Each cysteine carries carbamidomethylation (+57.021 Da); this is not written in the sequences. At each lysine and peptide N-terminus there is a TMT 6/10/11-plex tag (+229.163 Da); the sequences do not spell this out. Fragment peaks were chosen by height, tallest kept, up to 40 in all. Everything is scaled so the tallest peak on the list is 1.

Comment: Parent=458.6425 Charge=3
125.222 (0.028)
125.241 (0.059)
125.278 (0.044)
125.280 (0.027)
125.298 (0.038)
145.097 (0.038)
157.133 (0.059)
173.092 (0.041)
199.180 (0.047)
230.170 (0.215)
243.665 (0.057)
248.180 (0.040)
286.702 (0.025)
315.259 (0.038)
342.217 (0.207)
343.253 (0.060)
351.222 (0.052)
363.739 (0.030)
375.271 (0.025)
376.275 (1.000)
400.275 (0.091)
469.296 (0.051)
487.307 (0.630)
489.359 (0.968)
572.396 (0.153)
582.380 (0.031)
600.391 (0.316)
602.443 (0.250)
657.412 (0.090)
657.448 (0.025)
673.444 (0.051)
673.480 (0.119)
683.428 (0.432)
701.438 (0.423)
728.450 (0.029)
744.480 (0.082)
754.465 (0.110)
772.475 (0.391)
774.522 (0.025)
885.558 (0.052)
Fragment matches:
y1: 376.275
y2: 489.359
y3: 602.443
y4: 673.480
y5: 774.522
b1: 343.253
b2: 400.275
b3: 487.307
b4: 600.391
b5: 701.438
b6: 772.475
b7: 885.558
b3-H2O: 469.296
b4-H2O: 582.380
b5-H2O: 683.428
b6-H2O: 754.465
a1: 315.259
a4: 572.396
a5: 673.444
a6: 744.480
TA-CO internal: 145.097
TA internal: 173.092
cleaved tag: 230.170
Best hit: LGSITALLK
Estimated confidence: near certain
Modifications: only the fixed ones; Chemical formula: C58[13C]8H118N12[15N]2O16; Precursor error: -0.2 ppm; Intensity explained: 86%; Bonds covered: 8 of 8; Protein: Apolipoprotein Eb (apoeb, A0A8C4ZH36); Residues: 200-208; Precursor neutral mass: 1372.906 Da; Order not shown by the fragments: none

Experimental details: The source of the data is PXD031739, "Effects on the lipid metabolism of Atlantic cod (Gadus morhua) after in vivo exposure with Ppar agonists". Origin (species): Gadus morhua. Conditions of this sample: material: liver. Digestion of the proteins employed trypsin. Instrument: Q Exactive (fragmentation by HCD).